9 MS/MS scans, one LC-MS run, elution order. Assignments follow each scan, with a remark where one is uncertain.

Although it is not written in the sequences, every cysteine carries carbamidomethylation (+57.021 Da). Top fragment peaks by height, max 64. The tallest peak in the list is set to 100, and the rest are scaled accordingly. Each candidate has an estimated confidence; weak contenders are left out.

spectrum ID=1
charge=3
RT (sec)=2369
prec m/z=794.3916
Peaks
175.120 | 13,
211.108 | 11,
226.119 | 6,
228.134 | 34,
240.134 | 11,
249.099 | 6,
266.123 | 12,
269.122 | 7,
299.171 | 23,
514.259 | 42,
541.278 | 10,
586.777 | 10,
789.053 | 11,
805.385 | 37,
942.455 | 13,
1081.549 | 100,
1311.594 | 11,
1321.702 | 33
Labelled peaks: {"y9": 1081.55, "b4": 514.26, "b6": 805.39, "y1": 175.12, "b7": 942.46, "int QH": 266.12, "b9 2+": 586.78, "y9 2+": 541.28, "b2-NH3": 269.12}
Proposed peptide: ERLDYQHTEKPEELVMHAR - 0.90

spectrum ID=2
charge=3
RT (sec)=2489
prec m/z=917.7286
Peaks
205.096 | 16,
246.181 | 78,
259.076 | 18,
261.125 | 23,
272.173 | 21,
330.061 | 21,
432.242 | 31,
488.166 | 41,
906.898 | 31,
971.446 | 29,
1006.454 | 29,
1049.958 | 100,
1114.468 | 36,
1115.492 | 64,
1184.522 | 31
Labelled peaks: {"y19 2+": 1049.96, "y2": 246.18, "y20 2+": 1114.47, "y4": 432.24, "y18 2+": 1006.45, "int FG": 205.10}
Proposed peptide: TAFGM[Oxidation]ESAESAEENRSDQESFGEVK - 0.60

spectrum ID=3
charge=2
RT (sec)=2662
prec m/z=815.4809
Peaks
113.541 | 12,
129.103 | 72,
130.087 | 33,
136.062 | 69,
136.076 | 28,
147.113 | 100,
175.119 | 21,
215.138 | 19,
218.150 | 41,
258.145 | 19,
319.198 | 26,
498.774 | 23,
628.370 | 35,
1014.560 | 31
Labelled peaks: {"y1": 147.11, "y1-H2O": 129.10, "y2": 218.15, "y1-NH3": 130.09, "b10": 1014.56, "y3": 319.20, "b10-H2O 2+": 498.77, "int VSA": 258.15, "int LT": 215.14}
Proposed peptide: RVSALTPSTTLAITAK - 0.90

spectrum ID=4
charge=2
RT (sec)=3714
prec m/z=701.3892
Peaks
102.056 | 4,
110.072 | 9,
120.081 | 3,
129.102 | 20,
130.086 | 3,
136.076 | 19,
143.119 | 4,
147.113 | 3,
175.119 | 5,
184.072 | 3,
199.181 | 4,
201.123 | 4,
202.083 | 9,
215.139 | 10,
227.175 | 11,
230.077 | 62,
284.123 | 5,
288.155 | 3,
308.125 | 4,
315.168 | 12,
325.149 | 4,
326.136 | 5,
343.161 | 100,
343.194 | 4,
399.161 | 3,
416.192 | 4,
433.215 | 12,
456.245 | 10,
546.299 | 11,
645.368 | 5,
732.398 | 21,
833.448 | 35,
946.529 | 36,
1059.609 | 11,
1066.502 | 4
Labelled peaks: {"b3": 343.16, "b2": 230.08, "y9": 946.53, "y8": 833.45, "y7": 732.40, "y4": 433.22, "a3": 315.17, "int LL": 227.18, "y5": 546.30, "y10": 1059.61, "int IT": 215.14, "b4": 456.25, "a2": 202.08, "b3-NH3": 326.14, "y1": 175.12, "y6": 645.37, "y4-NH3": 416.19, "int LS": 201.12, "int LL-CO": 199.18, "b3-H2O": 325.15, "int TSV": 288.16}
Proposed peptide: NDLLITSVLSGNR - 0.99

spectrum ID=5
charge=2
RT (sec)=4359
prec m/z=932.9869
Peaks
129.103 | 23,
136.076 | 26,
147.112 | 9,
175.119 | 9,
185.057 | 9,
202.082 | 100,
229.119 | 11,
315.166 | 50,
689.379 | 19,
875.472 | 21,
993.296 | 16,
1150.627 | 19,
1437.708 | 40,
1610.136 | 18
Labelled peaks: {"b2": 202.08, "b3": 315.17, "y12": 1437.71, "y7": 875.47, "y5": 689.38, "b2-NH3": 185.06, "y1": 175.12}
Proposed peptide: SNILGTEFQSVLQCIR - 0.90

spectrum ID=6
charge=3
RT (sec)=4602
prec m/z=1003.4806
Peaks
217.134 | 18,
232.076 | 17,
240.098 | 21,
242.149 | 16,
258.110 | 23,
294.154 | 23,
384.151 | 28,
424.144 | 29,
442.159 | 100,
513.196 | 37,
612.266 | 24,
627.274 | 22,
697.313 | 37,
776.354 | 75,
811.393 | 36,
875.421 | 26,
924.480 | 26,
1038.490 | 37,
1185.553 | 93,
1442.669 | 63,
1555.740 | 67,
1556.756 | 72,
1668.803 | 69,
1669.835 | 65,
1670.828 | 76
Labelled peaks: {"b5-NH3": 442.16, "y9": 1185.55, "y6": 776.35, "y12 isotope": 1556.76, "y12": 1555.74, "y11": 1442.67, "y8": 1038.49, "b6-NH3": 513.20, "b8-NH3": 697.31, "b4-H2O": 384.15, "y7": 875.42, "b13-H2O 2+": 612.27, "int QE": 258.11, "int GHV": 294.15, "int QE-H2O": 240.10, "int LQ": 242.15}
Proposed peptide: QGTDGALAMAMGHVILQEFYVNQETER - 0.90

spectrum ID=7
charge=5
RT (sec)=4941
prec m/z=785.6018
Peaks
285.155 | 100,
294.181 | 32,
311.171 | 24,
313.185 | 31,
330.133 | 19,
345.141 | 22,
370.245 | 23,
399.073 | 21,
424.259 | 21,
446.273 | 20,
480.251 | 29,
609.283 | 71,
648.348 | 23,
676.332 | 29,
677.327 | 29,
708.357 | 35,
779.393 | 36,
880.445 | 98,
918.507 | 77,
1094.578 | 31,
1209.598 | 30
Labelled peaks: {"b3": 285.16, "y8": 880.45, "y5": 609.28, "y7": 779.39, "y6": 708.36, "y2": 294.18, "y10": 1094.58, "int PSK": 313.19, "y11": 1209.60, "y4": 480.25, "int PSKYEA": 676.33}
Proposed peptide: GINLAPSKYEAWFITTAHTEQDIKDTLTAVEDAFK - 0.90

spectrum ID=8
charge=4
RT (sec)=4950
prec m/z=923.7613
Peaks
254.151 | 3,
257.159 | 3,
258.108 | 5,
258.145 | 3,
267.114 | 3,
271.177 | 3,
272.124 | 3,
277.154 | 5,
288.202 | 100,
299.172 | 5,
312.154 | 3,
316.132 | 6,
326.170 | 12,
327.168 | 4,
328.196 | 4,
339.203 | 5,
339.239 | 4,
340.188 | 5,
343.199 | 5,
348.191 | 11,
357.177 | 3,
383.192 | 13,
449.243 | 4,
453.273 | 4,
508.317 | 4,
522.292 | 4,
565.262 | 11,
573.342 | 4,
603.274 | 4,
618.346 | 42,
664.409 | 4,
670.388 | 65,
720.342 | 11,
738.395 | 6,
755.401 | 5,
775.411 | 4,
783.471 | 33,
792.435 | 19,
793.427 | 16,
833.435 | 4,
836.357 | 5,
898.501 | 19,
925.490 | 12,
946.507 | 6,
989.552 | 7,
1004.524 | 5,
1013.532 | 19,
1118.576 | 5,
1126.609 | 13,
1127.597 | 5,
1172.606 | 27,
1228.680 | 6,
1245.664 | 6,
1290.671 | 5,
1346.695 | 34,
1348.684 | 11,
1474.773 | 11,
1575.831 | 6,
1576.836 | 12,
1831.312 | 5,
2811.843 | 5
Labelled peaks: {"y2": 288.20, "y6": 670.39, "y12": 1346.70, "y7": 783.47, "y9": 1013.53, "b7": 792.44, "y8": 898.50, "y10": 1126.61, "int PVAD": 383.19, "int PVE": 326.17, "y13": 1474.77, "b5-NH3": 565.26, "int LYA": 348.19, "b11": 1245.66, "y14": 1575.83, "int LY": 277.15, "int QVA": 299.17, "b7-NH3": 775.41, "y5": 573.34, "int KPL": 339.24, "y2-NH3": 271.18, "a3": 312.15, "int EK": 258.15, "int KQ": 257.16}
Proposed peptide: [Gln->pyro-Glu]-QDLNKPLPVEKQVAILYALTKGYLDDIPVADIR - 0.90

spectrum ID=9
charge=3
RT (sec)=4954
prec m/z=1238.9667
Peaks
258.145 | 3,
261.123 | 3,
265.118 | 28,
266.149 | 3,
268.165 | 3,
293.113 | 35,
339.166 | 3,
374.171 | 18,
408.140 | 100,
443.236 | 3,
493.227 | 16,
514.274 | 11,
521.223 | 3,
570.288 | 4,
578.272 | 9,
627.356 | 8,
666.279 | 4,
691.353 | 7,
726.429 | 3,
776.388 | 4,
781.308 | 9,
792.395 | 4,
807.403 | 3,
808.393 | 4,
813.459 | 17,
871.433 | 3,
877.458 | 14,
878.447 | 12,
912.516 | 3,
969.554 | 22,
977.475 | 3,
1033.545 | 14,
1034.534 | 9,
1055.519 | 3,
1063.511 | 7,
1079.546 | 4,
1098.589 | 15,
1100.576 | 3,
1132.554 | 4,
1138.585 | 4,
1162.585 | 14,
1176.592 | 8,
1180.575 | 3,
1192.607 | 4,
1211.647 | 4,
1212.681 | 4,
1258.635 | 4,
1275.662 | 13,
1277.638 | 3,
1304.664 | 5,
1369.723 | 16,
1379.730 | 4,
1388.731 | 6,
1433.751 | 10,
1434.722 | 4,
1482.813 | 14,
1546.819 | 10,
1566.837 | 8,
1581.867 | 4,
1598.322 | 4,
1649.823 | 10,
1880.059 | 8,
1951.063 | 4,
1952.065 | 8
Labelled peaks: {"b3": 408.14, "b2": 293.11, "a2": 265.12, "int PEF": 374.17, "y8-CH4SO": 813.46, "a4": 493.23, "y11-CH4SO": 1098.59, "y10": 1033.55, "y11": 1162.59, "y8": 877.46, "y12": 1275.66, "y5-CH4SO": 514.27, "y15": 1546.82, "y14": 1433.75, "y5": 578.27, "y6-CH4SO": 627.36, "y19-CH4SO": 1880.06, "y6": 691.35, "y26-NH3 2+": 1304.66, "int PEFPV": 570.29, "b21-H2O 2+": 1132.55, "y12-NH3": 1258.64, "y7-CH4SO": 726.43, "b4": 521.22, "y4-CH4SO": 443.24}
Proposed peptide: YEDIPEFPVSTVEGHAGQLVLGTLEGVSVIAM[Oxidation]QGR - 0.90

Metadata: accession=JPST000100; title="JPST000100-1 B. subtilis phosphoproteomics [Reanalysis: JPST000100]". Taxon: Bacillus subtilis. Bacterial protein digestion, phosphopeptide enrichment, LC-MS/MS on a TripleTOF 5600. Digestion enzyme: trypsin. Measurements were performed with TripleTOF 5600 as the instrument.